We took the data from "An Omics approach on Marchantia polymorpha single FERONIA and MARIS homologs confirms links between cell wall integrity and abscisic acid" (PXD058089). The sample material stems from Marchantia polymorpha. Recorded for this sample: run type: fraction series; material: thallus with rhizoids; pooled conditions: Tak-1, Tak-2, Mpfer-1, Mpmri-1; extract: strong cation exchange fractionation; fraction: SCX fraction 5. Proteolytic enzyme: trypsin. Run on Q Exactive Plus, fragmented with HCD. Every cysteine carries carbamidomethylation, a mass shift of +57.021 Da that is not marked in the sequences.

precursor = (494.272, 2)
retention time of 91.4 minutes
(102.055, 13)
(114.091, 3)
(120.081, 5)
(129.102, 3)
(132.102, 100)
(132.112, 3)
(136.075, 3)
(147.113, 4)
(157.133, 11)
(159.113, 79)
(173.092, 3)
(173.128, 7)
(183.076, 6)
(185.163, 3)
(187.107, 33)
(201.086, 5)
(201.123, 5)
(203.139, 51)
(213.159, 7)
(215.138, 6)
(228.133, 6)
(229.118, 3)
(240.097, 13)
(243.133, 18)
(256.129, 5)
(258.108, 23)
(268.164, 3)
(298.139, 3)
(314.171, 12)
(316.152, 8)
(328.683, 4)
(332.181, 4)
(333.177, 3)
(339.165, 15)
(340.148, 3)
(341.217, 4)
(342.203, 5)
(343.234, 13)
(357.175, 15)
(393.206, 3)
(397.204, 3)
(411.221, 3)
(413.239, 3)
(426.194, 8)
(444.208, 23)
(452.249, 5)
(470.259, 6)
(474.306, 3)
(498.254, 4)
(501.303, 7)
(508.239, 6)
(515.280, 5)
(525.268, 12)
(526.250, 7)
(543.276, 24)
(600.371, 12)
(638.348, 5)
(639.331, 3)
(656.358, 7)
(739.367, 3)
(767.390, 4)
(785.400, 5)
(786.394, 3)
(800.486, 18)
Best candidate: SVEQVLEAL
Chance of being right: 99%
Close rivals: none close
Explained intensity: 80%
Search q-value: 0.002
Neutral mass: 986.529 Da
Cleavage: one end was not made by the enzyme
Peak identities: imm E (102.06) | y(1)-H2O (114.09) | y(1) (132.10) | a(2) (159.11) | internal EA-CO (173.09) | internal EA-H2O (183.08) | internal VL-CO (185.16) | b(2) (187.11) | internal EA (201.09) | internal VE-CO (201.12) | y(2) (203.14) | internal VL (213.16) | internal LE-CO (215.14) | internal QV (228.13) | internal VE (229.12) | internal EQ-H2O (240.10) | internal LE (243.13) | internal EQ (258.11) | b(3)-H2O (298.14) | y(3)-H2O (314.17) | b(3) (316.15) | y(3) (332.18) | internal VEQ-H2O (339.17) | internal QVL (341.22) | internal VLE (342.20) | internal VEQ (357.18) | internal VLEA (413.24) | b(4)-H2O (426.19) | b(4) (444.21) | internal EQVL (470.26) | a(5) (515.28) | b(5)-H2O (525.27) | b(5)-NH3 (526.25) | b(5) (543.28) | b(6)-H2O (638.35) | b(6)-NH3 (639.33) | b(6) (656.36) | b(7)-H2O (767.39) | b(7) (785.40)